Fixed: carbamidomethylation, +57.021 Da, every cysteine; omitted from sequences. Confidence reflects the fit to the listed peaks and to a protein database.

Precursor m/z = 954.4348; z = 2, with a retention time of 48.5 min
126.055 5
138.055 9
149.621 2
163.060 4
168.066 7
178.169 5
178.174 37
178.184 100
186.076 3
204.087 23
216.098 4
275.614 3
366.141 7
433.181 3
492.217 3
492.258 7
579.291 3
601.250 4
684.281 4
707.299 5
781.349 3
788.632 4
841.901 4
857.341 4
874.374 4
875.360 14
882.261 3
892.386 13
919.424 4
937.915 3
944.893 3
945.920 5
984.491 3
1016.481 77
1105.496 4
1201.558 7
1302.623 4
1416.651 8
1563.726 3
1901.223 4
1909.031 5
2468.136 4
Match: NTEFNTGQPPQDSPYGR
ID confidence: secure
Modified residues: none; Matched intensity: 38%; Bonds covered: 9 of 16; Neutral mass: 1906.855 Da; Peptide ends: one end was not made by the enzyme; Order not fixed by the main ion series: N1-T2, G7-Q8, P10-D12, P14-R17
Assignments: b2 (216.098), b4 (492.217), y4 (492.258), y5 (579.291), b6 (707.299), b8-H2O (874.374), b8-NH3 (875.360), b8 (892.386), y8 (919.424), precursor-NH3^2 (945.920), y9 (1016.481), y11 (1201.558), y12 (1302.623), y13 (1416.651), y14 (1563.726)

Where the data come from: Proteins reduced (DTT), alkylated (iodoacetamide), trypsin digested twice, desalted on C18/HLB; intact glycopeptides enriched by Oasis MAX and/or ZIC-HILIC in different orders; some treated with exoglycosidases; LC-MS/MS on Orbitrap Fusion Lumos with stepped collision energy. Conditions of this sample: organism: Mus musculus; material: brain; treatment: fucosidase. enzyme=trypsin. Note that the data were acquired on Orbitrap Fusion Lumos with HCD fragmentation.